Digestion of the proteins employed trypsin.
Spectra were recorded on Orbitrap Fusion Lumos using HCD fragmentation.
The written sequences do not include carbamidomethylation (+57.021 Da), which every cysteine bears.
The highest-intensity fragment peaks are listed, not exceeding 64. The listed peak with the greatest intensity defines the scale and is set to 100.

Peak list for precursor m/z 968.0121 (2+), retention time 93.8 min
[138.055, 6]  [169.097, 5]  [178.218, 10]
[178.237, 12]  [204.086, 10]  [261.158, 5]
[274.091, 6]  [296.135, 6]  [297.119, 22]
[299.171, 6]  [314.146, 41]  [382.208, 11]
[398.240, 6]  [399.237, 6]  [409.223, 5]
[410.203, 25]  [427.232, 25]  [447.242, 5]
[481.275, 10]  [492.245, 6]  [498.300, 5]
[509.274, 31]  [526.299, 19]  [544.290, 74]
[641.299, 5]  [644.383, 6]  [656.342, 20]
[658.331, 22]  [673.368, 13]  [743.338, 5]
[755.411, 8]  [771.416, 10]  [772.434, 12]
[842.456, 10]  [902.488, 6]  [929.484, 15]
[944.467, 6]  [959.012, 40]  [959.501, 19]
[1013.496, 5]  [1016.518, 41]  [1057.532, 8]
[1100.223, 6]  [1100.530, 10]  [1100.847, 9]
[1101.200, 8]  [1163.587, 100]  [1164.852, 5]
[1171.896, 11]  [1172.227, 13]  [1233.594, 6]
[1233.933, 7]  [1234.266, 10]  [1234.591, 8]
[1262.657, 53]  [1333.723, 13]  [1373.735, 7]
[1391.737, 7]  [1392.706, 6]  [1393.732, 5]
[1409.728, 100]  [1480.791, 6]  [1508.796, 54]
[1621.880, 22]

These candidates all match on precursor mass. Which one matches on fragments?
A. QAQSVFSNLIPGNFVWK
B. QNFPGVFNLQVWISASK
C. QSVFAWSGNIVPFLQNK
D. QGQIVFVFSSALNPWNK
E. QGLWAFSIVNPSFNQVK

Candidate D, QGQIVFVFSSALNPWNK. A count of matched b and y ions gives 0 for A, 0 for B, 1 for C, 18 for D and 1 for E.

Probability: 99%
What each peak is:
| m/z | ion |
|---|---|
| 1163.587 | y10 |
| 1409.728 | y12 |
| 544.290 | y4 |
| 1508.796 | y13 |
| 1262.657 | y11 |
| 1016.518 | y9 |
| 314.146 | b3 |
| 959.012 | precursor-H2O 2+ |
| 509.274 | b5-NH3 |
| 427.232 | b4 |
| 410.203 | b4-NH3 |
| 658.331 | y5 |
| 297.119 | b3-NH3 |
| 1621.880 | y14 |
| 656.342 | b6-NH3 |
| 959.501 | precursor-NH3 2+ |
| 526.299 | b5 |
| 929.484 | y8 |
| 673.368 | b6 |
| 772.434 | b7 |
| 842.456 | y7 |
| 771.416 | y6 |
| 755.411 | b7-NH3 |
| 1373.735 | b13-H2O |
| 1391.737 | b13 |
| 399.237 | a4 |
| 1392.706 | y12-NH3 |
| 398.240 | internal GQIV |
| 299.171 | internal GQI |
| 296.135 | b3-H2O |
| 902.488 | b8-NH3 |
| 261.158 | y2 |
| 409.223 | b4-H2O |
| 641.299 | y5-NH3 |